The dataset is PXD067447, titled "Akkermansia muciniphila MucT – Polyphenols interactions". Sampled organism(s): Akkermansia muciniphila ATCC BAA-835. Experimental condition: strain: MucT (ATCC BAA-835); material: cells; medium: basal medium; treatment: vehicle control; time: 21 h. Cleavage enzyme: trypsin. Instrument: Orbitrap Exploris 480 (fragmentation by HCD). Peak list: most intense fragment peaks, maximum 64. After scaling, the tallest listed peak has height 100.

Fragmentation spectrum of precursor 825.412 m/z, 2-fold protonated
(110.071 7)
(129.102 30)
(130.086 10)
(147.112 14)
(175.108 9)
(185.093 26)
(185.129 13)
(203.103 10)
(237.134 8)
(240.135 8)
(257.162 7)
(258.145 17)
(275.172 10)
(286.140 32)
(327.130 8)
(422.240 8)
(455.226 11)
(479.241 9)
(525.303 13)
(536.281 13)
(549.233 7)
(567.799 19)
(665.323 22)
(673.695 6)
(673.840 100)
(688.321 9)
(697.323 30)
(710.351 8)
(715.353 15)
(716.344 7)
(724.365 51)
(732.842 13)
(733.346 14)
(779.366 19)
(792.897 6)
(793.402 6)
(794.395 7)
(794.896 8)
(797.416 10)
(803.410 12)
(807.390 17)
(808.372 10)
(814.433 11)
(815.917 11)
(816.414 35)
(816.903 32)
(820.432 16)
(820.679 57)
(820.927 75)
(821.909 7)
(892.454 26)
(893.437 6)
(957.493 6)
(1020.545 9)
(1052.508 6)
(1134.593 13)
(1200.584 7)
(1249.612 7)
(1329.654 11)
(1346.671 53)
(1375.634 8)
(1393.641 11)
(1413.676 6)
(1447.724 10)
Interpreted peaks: 147.11 (y1 +K), 275.17 (y2 +Q), 422.24 (y3 +F), 536.28 (y4 +N), 665.32 (y5 +E), 779.37 (y6 +N), 892.45 (y7 +L), 1020.55 (y8 +K), 1134.59 (y9 +N), 567.80 (y9²⁺), 1249.61 (y10 +D), 1346.67 (y11 +P), 673.84 (y11²⁺), 1447.72 (y12 +T), 724.37 (y12²⁺), 203.10 (b2 +TT), 1375.63 (b12), 688.32 (b12²⁺), 129.10 (y1-H2O), 130.09 (y1-NH3), 257.16 (y2-H2O), 258.15 (y2-NH3), 1329.65 (y11-NH3), 715.35 (y12-H2O²⁺), 185.09 (b2-H2O), 286.14 (b3-H2O), 175.11 (a2), 816.41 (precursor-H2O²⁺), 816.90 (precursor-NH3²⁺), 327.13 (internal-PDN), 455.23 (internal-PDNK)
Proposed peptide: TTTPDNKLNENFQK (confidence 0.99)
Modifications: none | Intensity explained: 60% | Bonds covered: 12 of 13 | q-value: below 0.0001 | Precursor neutral mass: 1648.809 Da | Order not shown by the fragments: none